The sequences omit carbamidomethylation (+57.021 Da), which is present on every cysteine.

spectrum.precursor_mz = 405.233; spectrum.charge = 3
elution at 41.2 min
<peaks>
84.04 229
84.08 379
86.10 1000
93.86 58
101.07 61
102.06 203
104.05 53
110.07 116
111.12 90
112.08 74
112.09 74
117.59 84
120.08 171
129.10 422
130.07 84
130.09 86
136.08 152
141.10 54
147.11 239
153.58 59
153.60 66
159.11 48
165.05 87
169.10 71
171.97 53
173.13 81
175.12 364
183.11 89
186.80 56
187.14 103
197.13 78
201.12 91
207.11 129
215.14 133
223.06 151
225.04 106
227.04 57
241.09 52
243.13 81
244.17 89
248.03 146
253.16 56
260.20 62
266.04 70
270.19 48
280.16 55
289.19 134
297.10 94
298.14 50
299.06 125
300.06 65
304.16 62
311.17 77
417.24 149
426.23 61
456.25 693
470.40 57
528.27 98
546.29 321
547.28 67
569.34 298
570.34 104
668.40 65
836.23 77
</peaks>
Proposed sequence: IRADIVELER
Probability correct: 0.99
Molecular formula: C52H92N16O17 | Monoisotopic mass: 1212.6826 Da | Matched intensity: 42% | Source protein: histidine kinase (NITMOv2_4540, A0A0K2GJ87) | Position in protein: 87-96 | Species: Nitrospira moscoviensis | Observed mass: 1212.677 Da
Peak identities: 86.10: imm. L/I, 456.25: b4, 175.12: y1, 546.29: y4, 569.34: b5, 84.04: imm. E-H2O, 102.06: imm. E, 417.24: y3, 528.27: y4-H2O, 112.09: imm. R-NH3, 668.40: b6, 304.16: y2, 253.16: b2-NH3, 270.19: b2

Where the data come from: Organism of origin: Nitrospira moscoviensis. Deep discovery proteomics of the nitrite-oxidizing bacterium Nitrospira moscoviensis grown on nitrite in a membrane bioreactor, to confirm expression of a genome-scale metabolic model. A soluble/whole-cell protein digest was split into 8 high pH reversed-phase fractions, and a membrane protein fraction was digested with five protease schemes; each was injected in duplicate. Recorded for this sample: run type: fraction series; strain: M-1; genome: NZ_CP011801.1; material: cells; medium: NOB mineral salts medium with nitrite; setting: membrane bioreactor, steady state; extract: soluble protein fraction, high pH reversed-phase fractionated; fraction: high pH fraction 3. Proteins were proteolysed with trypsin. Run on Q Exactive.